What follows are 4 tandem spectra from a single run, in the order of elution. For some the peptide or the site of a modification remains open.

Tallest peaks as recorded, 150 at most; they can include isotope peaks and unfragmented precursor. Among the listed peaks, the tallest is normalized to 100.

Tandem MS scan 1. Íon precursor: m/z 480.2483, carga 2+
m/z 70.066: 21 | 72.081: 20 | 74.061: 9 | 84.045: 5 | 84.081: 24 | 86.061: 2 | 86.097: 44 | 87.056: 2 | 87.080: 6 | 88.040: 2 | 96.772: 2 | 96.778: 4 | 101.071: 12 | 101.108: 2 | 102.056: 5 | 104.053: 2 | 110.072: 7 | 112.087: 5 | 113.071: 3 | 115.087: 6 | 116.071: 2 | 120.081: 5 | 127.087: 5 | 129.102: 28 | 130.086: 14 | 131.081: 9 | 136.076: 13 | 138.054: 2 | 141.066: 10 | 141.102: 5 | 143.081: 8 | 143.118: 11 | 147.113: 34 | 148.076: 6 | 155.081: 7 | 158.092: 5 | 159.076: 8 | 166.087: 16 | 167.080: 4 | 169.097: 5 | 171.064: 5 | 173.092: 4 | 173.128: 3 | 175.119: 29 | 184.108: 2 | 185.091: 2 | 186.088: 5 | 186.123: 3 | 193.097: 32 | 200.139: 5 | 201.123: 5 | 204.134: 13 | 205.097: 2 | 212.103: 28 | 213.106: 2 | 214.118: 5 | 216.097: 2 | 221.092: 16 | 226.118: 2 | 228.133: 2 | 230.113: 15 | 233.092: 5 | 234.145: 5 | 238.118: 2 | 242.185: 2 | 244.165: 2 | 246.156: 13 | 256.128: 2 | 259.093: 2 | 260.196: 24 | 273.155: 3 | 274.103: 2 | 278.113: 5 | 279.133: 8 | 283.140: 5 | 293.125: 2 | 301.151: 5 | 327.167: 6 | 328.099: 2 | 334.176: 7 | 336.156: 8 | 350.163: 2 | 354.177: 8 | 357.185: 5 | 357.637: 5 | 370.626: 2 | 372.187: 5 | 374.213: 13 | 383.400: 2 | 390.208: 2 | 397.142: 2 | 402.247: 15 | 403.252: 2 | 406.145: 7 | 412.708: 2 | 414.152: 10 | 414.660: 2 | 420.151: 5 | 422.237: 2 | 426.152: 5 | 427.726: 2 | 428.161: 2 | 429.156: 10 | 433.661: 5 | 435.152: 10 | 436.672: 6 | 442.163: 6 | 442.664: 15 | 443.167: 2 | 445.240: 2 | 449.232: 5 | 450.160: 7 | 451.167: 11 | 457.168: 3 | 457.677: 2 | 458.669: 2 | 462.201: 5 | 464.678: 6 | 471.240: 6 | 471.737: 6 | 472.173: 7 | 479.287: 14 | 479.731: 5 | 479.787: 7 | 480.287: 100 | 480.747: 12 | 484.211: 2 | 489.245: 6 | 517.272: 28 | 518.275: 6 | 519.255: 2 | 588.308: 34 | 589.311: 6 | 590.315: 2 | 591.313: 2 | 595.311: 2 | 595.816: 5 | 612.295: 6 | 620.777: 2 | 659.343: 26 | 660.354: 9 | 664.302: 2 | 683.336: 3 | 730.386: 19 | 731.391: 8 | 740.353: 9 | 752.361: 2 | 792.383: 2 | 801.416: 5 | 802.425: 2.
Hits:
  GTAAAAN[Deamidated]GGLR (0.99)
PTMs: deamidation on N7
Matched intensity: 30%
Backbone bonds with an ion: 7 of 10
Identified fragments:
ion	m/z
immonium T	74.061
immonium L/I	86.097
immonium R-NH3	112.087
a2	131.081
b2-H2O	141.066
y1-NH3	158.092
b2	159.076
y1	175.119
b3-H2O	212.103
b3-H2O 13C	213.106
int. AAA	214.118
int. GGL	228.133
b3	230.113
a4	273.155
b4-H2O	283.140
b4	301.151
b5-H2O	354.177
y8-NH3++	357.185
b5	372.187
y4	402.247
y4 13C	403.252
precursor-H2O++	471.240
precursor-H2O++ 13C	471.737
y5	517.272
y5 13C	518.275
y6	588.308
y6 13C	589.311
y6 13C2	590.315
y7	659.343
y8	730.386
y8 13C	731.391
y9	801.416
y9 13C	802.425

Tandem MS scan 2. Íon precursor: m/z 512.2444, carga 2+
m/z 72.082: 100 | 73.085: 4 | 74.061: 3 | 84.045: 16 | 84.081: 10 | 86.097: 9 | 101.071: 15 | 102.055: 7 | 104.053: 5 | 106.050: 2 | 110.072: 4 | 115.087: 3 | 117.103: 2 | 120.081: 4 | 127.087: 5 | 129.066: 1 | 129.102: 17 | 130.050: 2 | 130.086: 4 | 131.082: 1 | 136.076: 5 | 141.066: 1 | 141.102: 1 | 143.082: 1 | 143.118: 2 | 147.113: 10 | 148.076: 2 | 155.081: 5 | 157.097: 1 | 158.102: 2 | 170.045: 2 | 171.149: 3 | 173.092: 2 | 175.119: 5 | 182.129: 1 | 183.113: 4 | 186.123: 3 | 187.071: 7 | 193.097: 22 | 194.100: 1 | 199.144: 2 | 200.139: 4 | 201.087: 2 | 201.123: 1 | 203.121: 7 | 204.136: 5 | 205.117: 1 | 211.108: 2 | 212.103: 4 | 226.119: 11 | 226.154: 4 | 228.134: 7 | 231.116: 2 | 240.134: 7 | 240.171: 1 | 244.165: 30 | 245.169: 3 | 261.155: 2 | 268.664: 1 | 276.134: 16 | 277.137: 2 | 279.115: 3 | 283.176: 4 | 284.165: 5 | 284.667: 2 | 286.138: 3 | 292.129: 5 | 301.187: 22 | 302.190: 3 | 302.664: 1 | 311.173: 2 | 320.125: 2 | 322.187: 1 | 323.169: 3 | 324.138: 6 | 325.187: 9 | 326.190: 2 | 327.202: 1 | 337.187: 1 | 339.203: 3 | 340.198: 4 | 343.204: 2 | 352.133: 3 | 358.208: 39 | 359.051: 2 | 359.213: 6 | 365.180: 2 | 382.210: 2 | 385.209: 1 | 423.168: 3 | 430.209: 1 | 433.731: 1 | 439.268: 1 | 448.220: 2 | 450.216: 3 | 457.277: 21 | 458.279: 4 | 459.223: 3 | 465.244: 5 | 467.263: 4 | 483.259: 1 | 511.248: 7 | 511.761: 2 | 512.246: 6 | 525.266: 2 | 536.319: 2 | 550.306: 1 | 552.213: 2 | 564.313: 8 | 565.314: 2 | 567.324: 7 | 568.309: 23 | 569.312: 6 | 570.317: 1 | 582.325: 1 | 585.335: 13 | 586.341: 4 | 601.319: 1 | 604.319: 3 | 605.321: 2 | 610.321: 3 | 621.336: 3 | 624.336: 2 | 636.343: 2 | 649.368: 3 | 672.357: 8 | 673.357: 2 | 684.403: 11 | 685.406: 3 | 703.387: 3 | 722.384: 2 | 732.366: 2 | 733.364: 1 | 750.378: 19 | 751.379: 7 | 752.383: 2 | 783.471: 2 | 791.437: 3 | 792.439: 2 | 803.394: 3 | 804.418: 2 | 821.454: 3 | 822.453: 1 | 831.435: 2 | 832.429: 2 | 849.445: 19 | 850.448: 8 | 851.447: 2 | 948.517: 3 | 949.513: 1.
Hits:
  [Carbamidomethyl]-YMAEIDPK (0.75)
  something unlisted (0.25)
Identified fragments:
ion	m/z
immonium E-H2O	84.045
immonium K-NH3	84.081
immonium L/I	86.097
immonium E	102.055
immonium M	104.053
y1-H2O	129.102
y1-NH3	130.086
immonium Y	136.076
y1	147.113
a1	193.097
a1 13C	194.100
y2-H2O	226.154
y2	244.165
y2 13C	245.169
a2	324.138
b2	352.133
b3	423.168
precursor++	512.246
b4	552.213
y5	601.319
y6	672.357
y6 13C	673.357
y7	803.394

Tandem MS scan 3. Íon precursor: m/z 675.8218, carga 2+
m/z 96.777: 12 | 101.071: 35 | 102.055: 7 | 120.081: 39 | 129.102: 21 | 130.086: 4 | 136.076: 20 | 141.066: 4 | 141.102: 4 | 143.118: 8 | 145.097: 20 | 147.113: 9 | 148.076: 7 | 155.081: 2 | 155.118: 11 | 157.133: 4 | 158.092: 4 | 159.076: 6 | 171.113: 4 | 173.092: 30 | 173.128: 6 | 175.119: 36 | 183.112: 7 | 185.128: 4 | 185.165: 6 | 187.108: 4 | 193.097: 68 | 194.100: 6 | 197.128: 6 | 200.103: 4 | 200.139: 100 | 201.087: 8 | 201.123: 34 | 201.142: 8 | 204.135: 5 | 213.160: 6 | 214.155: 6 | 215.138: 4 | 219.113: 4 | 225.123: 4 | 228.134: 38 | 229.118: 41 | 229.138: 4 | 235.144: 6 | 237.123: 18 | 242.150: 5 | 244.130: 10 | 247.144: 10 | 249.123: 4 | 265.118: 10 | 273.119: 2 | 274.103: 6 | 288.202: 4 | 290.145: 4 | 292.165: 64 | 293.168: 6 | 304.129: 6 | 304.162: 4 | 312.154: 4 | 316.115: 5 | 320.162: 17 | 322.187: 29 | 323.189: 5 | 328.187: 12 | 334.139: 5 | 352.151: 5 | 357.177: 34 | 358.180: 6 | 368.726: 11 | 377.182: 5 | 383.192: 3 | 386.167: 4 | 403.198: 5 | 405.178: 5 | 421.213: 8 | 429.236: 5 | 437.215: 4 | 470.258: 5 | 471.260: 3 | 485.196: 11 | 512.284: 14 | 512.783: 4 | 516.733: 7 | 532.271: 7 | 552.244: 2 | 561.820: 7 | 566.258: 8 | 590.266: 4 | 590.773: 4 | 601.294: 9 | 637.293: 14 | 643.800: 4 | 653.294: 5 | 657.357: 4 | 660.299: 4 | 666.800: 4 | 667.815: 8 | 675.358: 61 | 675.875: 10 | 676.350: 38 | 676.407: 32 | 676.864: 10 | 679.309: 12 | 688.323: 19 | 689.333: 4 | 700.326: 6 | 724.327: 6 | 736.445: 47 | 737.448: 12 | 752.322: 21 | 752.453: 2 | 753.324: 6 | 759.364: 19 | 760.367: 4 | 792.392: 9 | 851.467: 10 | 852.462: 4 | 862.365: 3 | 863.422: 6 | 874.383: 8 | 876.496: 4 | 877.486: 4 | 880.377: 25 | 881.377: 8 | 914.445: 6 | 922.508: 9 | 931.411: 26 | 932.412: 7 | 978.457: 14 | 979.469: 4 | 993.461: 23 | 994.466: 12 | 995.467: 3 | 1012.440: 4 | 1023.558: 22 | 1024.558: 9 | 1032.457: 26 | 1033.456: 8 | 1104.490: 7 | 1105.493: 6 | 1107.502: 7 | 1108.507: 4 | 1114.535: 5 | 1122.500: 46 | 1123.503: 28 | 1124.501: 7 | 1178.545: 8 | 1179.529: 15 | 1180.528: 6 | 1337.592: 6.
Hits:
  TAAEDALM[Oxidation]EVER (0.90)
PTMs: oxidation on M8
Matched intensity: 10%
Backbone bonds with an ion: 9 of 11
Identified fragments:
ion	m/z
immonium E	102.055
a2	145.097
b2-H2O	155.081
y1-NH3	158.092
b2	173.092
y1	175.119
b3	244.130
y2	304.162
y4	532.271
y5	679.309
y6	792.392
y7	863.422
y8	978.457
y8 13C	979.469
y9	1107.502
y9 13C	1108.507
y10-CH4SO	1114.535
y10	1178.545

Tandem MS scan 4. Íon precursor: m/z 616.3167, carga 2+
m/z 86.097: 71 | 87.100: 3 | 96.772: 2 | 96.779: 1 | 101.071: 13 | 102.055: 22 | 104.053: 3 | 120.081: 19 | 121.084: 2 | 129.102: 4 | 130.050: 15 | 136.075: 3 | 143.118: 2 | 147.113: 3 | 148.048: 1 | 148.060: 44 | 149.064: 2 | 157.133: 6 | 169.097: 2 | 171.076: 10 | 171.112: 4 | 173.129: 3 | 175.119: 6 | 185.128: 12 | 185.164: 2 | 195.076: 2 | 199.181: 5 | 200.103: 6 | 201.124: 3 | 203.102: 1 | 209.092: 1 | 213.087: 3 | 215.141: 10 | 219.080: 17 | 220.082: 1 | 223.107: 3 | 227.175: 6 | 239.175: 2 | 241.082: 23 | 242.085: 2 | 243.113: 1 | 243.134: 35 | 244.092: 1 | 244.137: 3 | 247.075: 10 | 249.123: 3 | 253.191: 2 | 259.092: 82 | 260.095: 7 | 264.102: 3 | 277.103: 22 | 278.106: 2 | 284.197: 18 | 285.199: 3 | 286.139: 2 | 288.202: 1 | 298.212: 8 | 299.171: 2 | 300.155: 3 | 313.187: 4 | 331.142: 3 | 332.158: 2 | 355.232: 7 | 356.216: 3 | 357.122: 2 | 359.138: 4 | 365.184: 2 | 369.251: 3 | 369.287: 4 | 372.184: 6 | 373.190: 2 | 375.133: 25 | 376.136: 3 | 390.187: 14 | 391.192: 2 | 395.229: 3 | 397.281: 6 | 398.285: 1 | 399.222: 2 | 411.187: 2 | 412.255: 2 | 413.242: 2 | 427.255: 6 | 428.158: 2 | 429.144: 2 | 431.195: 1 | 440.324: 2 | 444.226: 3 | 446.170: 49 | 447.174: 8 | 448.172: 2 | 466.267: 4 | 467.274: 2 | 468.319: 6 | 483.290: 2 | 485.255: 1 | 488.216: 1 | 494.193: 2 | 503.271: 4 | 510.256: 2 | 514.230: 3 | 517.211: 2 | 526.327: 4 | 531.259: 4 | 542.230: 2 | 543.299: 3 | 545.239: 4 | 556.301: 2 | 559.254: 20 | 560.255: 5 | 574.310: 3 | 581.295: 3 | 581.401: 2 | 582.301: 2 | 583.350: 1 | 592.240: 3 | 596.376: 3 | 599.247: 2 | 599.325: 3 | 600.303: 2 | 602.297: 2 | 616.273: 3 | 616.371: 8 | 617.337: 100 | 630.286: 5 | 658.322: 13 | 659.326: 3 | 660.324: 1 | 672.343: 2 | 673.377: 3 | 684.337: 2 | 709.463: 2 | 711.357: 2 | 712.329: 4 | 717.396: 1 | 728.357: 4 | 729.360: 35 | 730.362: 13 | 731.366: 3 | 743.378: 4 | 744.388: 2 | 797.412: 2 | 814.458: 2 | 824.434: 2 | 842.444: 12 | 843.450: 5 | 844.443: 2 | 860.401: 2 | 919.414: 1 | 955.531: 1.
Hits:
  DMQAIVALLEE (0.99)
PTMs: none
Matched intensity: 67%
Backbone bonds with an ion: 9 of 10
Identified fragments:
ion	m/z
immonium L/I	86.097
immonium L/I 13C	87.100
immonium Q	101.071
immonium E	102.055
immonium M	104.053
y1-H2O	130.050
int. VA-CO	143.118
y1	148.060
y1 13C	149.064
int. AI-CO	157.133
int. VA	171.112
int. AI	185.128
int. LL-CO	199.181
int. QA	200.103
int. LE-CO	215.141
a2	219.080
a2 13C	220.082
int. LL	227.175
int. LE	243.134
int. LE 13C	244.137
b2	247.075
y2-H2O	259.092
y2-H2O 13C	260.095
y2	277.103
y2 13C	278.106
int. AIV	284.197
int. AIV 13C	285.199
int. ALL	298.212
int. QAI	313.187
int. MQA	331.142
int. AIVA	355.232
int. LLE	356.216
b3-H2O	357.122
b3	375.133
b3 13C	376.136
y3	390.187
y3 13C	391.192
int. IVAL	397.281
int. IVAL 13C	398.285
int. QAIV	412.255
int. ALLE	427.255
b4-H2O	428.158
b4-NH3	429.144
int. MQAI	444.226
b4	446.170
b4 13C	447.174
y4	503.271
a5	531.259
b5-NH3	542.230
y5-H2O	556.301
b5	559.254
b5 13C	560.255
y5	574.310
b6	658.322
b6 13C	659.326
b6 13C2	660.324
y6	673.377
b7-NH3	712.329
b7	729.360
b7 13C	730.362
b7 13C2	731.366
b8-H2O	824.434
b8	842.444
b8 13C	843.450
b9	955.531

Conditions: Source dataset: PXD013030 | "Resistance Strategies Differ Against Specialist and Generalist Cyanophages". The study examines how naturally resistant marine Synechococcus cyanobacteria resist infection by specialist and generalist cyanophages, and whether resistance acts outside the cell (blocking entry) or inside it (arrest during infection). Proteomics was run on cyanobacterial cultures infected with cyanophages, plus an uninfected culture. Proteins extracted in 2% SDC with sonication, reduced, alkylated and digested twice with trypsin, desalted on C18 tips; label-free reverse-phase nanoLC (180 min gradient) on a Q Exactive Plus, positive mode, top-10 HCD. Sample conditions: organism: Synechococcus; treatment: cyanophage infection. Peptides were generated by digestion with trypsin. Fragmented using HCD.